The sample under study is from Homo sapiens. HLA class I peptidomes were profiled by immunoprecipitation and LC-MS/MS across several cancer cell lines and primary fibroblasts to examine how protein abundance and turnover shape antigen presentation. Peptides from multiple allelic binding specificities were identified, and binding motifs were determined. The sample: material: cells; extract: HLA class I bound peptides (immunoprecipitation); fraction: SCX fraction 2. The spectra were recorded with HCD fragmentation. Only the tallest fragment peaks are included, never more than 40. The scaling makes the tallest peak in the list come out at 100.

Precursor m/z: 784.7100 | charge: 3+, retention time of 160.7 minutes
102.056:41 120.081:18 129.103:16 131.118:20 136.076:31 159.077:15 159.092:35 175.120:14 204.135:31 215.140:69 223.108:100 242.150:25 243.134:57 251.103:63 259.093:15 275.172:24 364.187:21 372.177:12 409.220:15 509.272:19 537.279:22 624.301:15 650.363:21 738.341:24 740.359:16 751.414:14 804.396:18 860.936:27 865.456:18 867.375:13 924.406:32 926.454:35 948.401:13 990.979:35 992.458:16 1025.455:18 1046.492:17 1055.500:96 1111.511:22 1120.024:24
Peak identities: 175.120 -> y1 +R | 409.220 -> y3 +SF | 537.279 -> y4 +Q | 650.363 -> y5 +L | 751.414 -> y6 +T | 865.456 -> y7 +N | 740.359 -> y12 2+ | 804.396 -> y13 2+ +Q | 860.936 -> y14 2+ +L | 926.454 -> y15 2+ +M | 990.979 -> y16 2+ +E | 1055.500 -> y17 2+ +E | 1120.024 -> y18 2+ +Q(deam) | 243.134 -> b2 +LQ(deam) | 372.177 -> b3 +E | 1046.492 -> y17-H2O 2+ | 1111.511 -> y18-NH3 2+ | 215.140 -> a2 | 242.150 -> int(LQ) | 259.093 -> int(Q(deam)E) | 102.056 -> E immonium | 120.081 -> F immonium
Putative peptide: LQ(deam)EEMLQREEAENTLQSFR
Certainty: almost certain
Molecular formula: C98H158N28O37S
Theoretical neutral mass: 2351.1063 Da
Matched intensity: 55%
Cleavages seen: 13 of 18
Protein match: Vimentin (VIM, P08670)
Neutral mass: 2351.108 Da
Residues the ladder does not order: R8-E12, S17-F18